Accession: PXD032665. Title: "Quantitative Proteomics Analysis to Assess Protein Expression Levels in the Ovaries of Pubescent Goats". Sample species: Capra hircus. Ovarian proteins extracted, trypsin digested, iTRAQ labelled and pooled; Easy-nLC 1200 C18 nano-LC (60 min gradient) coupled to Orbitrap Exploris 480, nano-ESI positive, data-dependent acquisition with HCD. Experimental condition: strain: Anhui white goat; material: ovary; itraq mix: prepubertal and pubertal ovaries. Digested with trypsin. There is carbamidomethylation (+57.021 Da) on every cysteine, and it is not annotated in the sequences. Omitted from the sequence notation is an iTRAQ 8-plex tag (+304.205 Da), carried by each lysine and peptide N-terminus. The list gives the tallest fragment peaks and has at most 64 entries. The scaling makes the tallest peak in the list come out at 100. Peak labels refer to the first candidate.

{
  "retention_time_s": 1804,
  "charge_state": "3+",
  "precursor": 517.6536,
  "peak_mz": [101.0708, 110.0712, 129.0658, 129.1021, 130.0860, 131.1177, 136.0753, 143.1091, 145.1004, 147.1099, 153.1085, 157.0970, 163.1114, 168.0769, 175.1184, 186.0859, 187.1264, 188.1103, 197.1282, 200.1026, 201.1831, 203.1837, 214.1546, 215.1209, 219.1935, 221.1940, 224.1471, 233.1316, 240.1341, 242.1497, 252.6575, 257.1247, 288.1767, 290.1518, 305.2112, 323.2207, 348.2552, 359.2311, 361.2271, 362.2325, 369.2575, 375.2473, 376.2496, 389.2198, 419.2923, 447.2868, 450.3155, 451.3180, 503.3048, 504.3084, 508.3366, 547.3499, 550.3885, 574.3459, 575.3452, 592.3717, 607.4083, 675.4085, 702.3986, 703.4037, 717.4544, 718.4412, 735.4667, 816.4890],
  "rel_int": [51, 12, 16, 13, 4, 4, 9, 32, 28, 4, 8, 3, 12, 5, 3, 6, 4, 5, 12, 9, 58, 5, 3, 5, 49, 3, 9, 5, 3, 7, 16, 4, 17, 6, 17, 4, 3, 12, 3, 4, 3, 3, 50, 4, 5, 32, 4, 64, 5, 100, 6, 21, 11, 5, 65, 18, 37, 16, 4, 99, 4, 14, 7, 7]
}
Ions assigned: 175.1184 is y1+; 376.2496 is b1+; 504.3084 is b2+; 575.3452 is b3+; 703.4037 is b4+; 816.4890 is b5+; 348.2552 is a1+; 547.3499 is a3+; 675.4085 is a4+; 101.0708 is imm(Q); 305.2112 is tag ion
Peptide candidates:
1. AQAQLQKR (prob. 0.99)
Molecular formula: C53[13C]14H119N21[15N]2O18; Calculated monoisotopic mass: 1549.9514 Da; Error: -8.0 ppm; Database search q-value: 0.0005; Measured neutral mass: 1549.939 Da